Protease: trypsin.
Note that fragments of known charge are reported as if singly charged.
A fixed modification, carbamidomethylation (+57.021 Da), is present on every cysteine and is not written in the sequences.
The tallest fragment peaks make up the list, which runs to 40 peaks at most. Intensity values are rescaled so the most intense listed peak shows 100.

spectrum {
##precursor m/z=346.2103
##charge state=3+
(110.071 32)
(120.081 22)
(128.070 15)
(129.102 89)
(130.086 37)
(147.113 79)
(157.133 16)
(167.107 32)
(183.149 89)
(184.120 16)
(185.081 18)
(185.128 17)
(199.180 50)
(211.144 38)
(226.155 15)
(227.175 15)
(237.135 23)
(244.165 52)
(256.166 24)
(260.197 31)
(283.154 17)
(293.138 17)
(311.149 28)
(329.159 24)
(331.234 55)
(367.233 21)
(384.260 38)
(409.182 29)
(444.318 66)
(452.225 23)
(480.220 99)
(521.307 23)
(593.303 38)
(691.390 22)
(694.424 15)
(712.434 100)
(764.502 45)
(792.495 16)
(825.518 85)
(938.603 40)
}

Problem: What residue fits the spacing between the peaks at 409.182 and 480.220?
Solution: The gap equals 71.038 and corresponds to alanine (A), which has a residue mass of 71.037.

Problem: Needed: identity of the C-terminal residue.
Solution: Lysine, K.

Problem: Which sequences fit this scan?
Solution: HVDGALLALK
Posterior probability: 0.99

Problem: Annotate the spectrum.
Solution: 147.113: y1, 260.197: y2, 331.234: y3, 444.318: y4, 237.135: b2, 409.182: b4, 480.220: b5, 593.303: b6, 129.102: y1-H2O, 130.086: y1-NH3, 452.225: a5, 110.071: imm H

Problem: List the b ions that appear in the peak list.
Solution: b2, b4, b5 and b6.

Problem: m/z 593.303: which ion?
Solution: m/z 593.303 = b6; the first 6 residues (HVDGAL), charge 1+.

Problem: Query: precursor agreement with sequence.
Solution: Theoretical m/z 346.2098; mass error +1.3 ppm.

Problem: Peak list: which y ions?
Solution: y1, y2, y3 and y4.